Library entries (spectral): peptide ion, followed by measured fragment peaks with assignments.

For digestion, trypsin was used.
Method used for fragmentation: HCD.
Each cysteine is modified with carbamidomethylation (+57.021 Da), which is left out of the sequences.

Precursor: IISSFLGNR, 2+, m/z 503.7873
102.055; 16
104.053; 10
110.072; 29
115.087; 42
120.081; 73 "imm. F"
127.051; 13
129.102; 58
130.087; 10
136.076; 15
143.082; 19
145.061; 18
147.113; 17
155.045; 7
158.093; 8 "y1-NH3+"
173.056; 10
173.129; 7
175.119; 44 "y1+"
185.166; 10
199.181; 62 "a2+"
200.139; 18
200.620; 9
201.123; 17
211.145; 7
217.082; 7
221.129; 19
226.120; 8
227.176; 14 "b2+"
231.114; 9
233.165; 17
242.187; 9
244.094; 7
249.124; 13
261.159; 11
277.121; 8
286.155; 16
294.182; 11
299.063; 13
303.178; 8
346.184; 7 "y3+"
400.230; 28
440.225; 18
459.266; 10 "y4+"
486.257; 7
489.258; 8
492.262; 10
521.215; 26
537.279; 35
537.778; 45
570.336; 13
584.347; 16
634.298; 13
646.318; 7
648.348; 16
699.377; 12
742.386; 18
745.381; 16
759.438; 9
763.372; 19 "y7-NH3+"
780.401; 100 "y7+"
794.403; 7
800.428; 22
864.423; 19
893.478; 12 "y8+"
977.499; 9
Confidence: 0.98

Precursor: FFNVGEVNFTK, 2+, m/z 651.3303
101.072; 7
102.056; 7 "imm. E"
110.072; 10
119.082; 5
120.081; 100 "imm. F"
129.103; 18 "y1-H2O+"
130.086; 5 "y1-NH3+"
136.076; 22
141.103; 7
147.113; 14 "y1+"
156.077; 16
159.113; 33
173.128; 9
175.119; 12
183.149; 8
185.165; 8
186.124; 9
187.108; 24
196.146; 19
197.129; 10
199.181; 5
200.140; 19
201.123; 9
214.118; 7
214.156; 18
224.140; 10
228.135; 8
230.116; 7
242.151; 10
245.075; 6
257.124; 6
262.117; 7
267.149; 35 "a2+"
272.175; 7
277.119; 10
295.144; 18 "b2+"
323.208; 6
325.190; 6
409.185; 16 "b3+"
437.252; 8
509.271; 10 "y4+"
510.267; 5
570.253; 18
592.295; 6
684.345; 7
686.367; 6
688.372; 9
706.356; 6
723.331; 8
752.375; 6
759.435; 5
776.454; 11
779.382; 7
794.408; 38 "y7+"
806.403; 6
893.467; 10 "y8+"
921.434; 9
960.442; 7
986.597; 7
990.480; 7 "y9-NH3+"
1001.574; 6
1007.520; 20 "y9+"
1050.456; 7
1073.546; 15
Confidence: 0.99

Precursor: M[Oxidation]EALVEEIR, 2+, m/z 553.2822
101.071; 31
104.053; 19 "imm. M"
110.071; 19
120.081; 94
129.102; 53
130.087; 36
133.061; 14
136.076; 100
147.113; 63
157.097; 18
157.134; 52
159.091; 39
167.082; 21
169.134; 97
170.061; 29
171.113; 15
173.128; 42
175.120; 31 "y1+"
183.149; 20
185.092; 41
185.128; 36
187.144; 16
191.118; 17
197.129; 23
201.123; 21
204.134; 19
211.145; 19
212.103; 19
217.082; 15
217.136; 39
244.093; 23
244.167; 21
249.091; 33 "a2+"
258.146; 20
277.086; 46 "b2+"
288.202; 32 "y2+"
311.174; 17
348.121; 45 "b3+"
453.240; 26
484.756; 18
487.750; 20
496.736; 21
546.287; 43 "y4+"
645.358; 69 "y5+"
646.353; 18
703.363; 46
706.878; 27
732.383; 32
749.386; 15
756.358; 17
757.367; 26
758.448; 73 "y6+"
774.402; 44
789.420; 24
796.347; 45
829.481; 89 "y7+"
860.460; 34
878.424; 16
895.415; 21
905.468; 18
921.467; 41
958.513; 17 "y8+"
968.506; 26
1007.456; 17
Confidence: 0.99